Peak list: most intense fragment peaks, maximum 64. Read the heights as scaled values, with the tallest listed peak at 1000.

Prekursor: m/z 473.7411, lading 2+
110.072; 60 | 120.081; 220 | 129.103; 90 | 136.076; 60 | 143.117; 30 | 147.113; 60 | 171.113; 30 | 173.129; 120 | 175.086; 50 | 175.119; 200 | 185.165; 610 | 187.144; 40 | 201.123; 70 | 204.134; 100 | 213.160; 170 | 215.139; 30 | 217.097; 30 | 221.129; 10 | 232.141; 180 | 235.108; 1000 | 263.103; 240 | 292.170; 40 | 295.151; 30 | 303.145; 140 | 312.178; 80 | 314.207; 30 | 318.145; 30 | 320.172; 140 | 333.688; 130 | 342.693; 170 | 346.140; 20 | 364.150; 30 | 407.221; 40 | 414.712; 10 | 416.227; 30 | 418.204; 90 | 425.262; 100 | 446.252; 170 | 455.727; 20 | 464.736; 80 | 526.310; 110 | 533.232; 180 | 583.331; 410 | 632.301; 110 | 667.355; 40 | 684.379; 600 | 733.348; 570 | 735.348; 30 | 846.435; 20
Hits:
#1 DFTGTIHR (confidence 0.99)
Mods: none | Formula: C41H63N13O13 | Monoisotopic mass: 945.4668 Da | Error: +0.9 ppm | Matched intensity: 54% | Backbone bonds with an ion: 7 of 7 | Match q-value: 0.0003 | Order not shown by the fragments: none
Explained peaks:
  110.07 Imm-H
  120.08 Imm-F
  175.12 y1
  187.14 int TI-CO
  215.14 int TI
  235.11 a2
  263.10 b2
  292.17 y5++
  295.15 y2-NH3
  312.18 y2
  333.69 y6-H2O++
  342.69 y6++
  346.14 b3-H2O
  364.15 b3
  407.22 y7-H2O++
  416.23 y7++
  425.26 y3
  464.74 precursor-H2O++
  526.31 y4
  583.33 y5
  667.36 y6-NH3
  684.38 y6

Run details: The sample material stems from Mus musculus. Sample details: material: brain. Proteins were cut into peptides with trypsin. Spectra were acquired on Q Exactive.